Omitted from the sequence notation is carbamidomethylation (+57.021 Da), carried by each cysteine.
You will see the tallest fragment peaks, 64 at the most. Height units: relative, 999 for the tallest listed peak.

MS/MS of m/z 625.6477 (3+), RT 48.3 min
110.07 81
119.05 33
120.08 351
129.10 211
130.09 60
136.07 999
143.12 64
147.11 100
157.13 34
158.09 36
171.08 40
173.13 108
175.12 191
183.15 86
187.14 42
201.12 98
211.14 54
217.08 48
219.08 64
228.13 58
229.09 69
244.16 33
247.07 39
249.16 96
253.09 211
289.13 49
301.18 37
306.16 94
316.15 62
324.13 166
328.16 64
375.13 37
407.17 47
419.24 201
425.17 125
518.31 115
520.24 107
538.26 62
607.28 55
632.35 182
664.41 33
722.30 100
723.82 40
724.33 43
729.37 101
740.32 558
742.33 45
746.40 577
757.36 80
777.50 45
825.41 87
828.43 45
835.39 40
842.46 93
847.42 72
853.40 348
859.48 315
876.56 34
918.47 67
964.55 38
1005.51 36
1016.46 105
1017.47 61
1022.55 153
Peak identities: 175.12 y(1); 306.16 y(2); 419.24 y(3); 518.31 y(4); 632.35 y(5); 746.40 y(6); 859.48 y(7); 1022.55 y(8); 253.09 b(2); 324.13 b(3); 425.17 b(4); 538.26 b(5); 740.32 b(7); 853.40 b(8); 1016.46 b(9); 158.09 y(1)-NH3; 289.13 y(2)-NH3; 729.37 y(6)-NH3; 842.46 y(7)-NH3; 1005.51 y(8)-NH3; 407.17 b(4)-H2O; 520.24 b(5)-H2O; 607.28 b(6)-H2O; 722.30 b(7)-H2O; 835.39 b(8)-H2O; 825.41 a(8); 173.13 internal LS-CO; 201.12 internal LS; 228.13 internal LN; 229.09 internal NN; 316.15 internal LSD; 328.16 internal NNV; 110.07 imm H; 136.07 imm Y
Proposed peptide: DHATLSDIYLNNVIMR
Est. probability: 99%
Lower-ranked matches: none close
Molecular formula: C81H131N23O26S
Calculated monoisotopic mass: 1873.9356 Da
Precursor error: -7.7 ppm
Bond coverage: 13 of 15
Protein: SLIT-ROBO Rho GTPase-activating protein 1 (SRGAP1, Q7Z6B7)
Precursor neutral mass: 1873.921 Da
Residues the ladder does not order: D1-H2, S6-D7

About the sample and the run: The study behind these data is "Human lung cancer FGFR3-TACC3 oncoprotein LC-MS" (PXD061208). The sample was taken from Homo sapiens. Sample conditions: strain: A549; material: cell lysate immunoprecipitate; genotype: FGFR3 overexpression; extract: anti-FLAG immunoprecipitation. Proteolytic enzyme: trypsin. Acquired on Orbitrap Exploris 480 with HCD.